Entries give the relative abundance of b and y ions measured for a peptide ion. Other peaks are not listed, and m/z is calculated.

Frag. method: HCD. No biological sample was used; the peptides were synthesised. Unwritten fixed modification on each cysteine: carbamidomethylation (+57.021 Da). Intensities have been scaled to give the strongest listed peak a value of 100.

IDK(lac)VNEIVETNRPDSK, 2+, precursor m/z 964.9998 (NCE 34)
147.113 6 "y1"
229.118 11 "b2"
234.145 20 "y2"
429.234 100 "b3"
446.225 8 "y4"
528.303 8 "b4"
602.326 18 "y5"
701.352 7 "y12²⁺"
716.369 6 "y6"
771.388 11 "b6"
817.416 29 "y7"
850.944 9 "y14²⁺"
946.459 49 "y8"
1045.527 63 "y9"
1158.611 35 "y10"
1287.654 22 "y11"
1401.697 75 "y12"
1500.765 26 "y13"

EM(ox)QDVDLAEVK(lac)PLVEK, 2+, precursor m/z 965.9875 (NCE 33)
147.113 7 "y1"
276.155 18 "y2"
277.085 14 "b2"
375.224 17 "y3"
405.144 3 "b3"
488.308 4 "y4"
520.171 4 "b4"
585.361 100 "y5"
619.239 2 "b5"
734.266 2 "b6"
785.477 23 "y6"
884.545 9 "y7"
1013.588 13 "y8"
1084.625 19 "y9"
1197.709 7 "y10"
1312.736 15 "y11"
1411.804 3 "y12"
1526.831 3 "y13"

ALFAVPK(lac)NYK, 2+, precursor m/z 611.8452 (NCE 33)
147.113 2 "y1"
185.128 19 "b2"
310.176 2 "y2"
332.197 24 "b3"
361.198 6 "y5²⁺"
403.234 11 "b4"
410.732 3 "y6²⁺"
424.219 12 "y3"
502.302 1 "b5"
624.335 5 "y4"
721.388 100 "y5"
820.456 20 "y6"
891.493 16 "y7"
1038.562 15 "y8"

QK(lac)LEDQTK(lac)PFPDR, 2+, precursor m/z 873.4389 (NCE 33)
175.119 27 "y1"
290.146 3 "y2"
329.182 27 "b2"
387.199 36 "y3"
442.266 10 "b3"
534.267 7 "y4"
558.283 1 "b8²⁺"
571.309 2 "b4"
631.320 100 "y5"
652.810 1 "y10²⁺"
686.336 1 "b5"
814.394 3 "b6"
831.436 22 "y6"
915.442 1 "b7"
932.484 25 "y7"
1060.542 34 "y8"
1175.569 34 "y9"
1304.612 46 "y10"
1417.696 62 "y11"
1617.812 3 "y12"

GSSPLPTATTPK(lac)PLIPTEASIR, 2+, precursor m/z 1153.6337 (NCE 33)
175.119 11 "y1"
288.203 2 "y2"
329.146 4 "b4"
375.235 3 "y3"
442.230 4 "b5"
446.272 11 "y4"
575.315 1 "y5"
676.362 2 "y6"
697.406 4 "y12²⁺"
747.930 3 "y13²⁺"
773.415 67 "y7"
812.415 2 "b9"
886.499 9 "y8"
913.463 3 "b10"
933.023 4 "y17²⁺"
999.583 2 "y9"
1096.636 54 "y10"
1296.752 4 "y11"
1393.805 100 "y12"
1494.853 22 "y13"
1533.852 2 "b15"
1595.900 22 "y14"
1666.937 9 "y15"
1767.985 3 "y16"
1865.038 15 "y17"

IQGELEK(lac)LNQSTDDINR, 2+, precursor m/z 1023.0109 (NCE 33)
175.119 100 "y1"
242.150 35 "b2"
402.246 24 "y3"
428.214 19 "b4"
517.273 19 "y4"
820.380 32 "y7"
1062.481 85 "y9"
1175.565 62 "y10"
1375.681 49 "y11"
1504.724 46 "y12"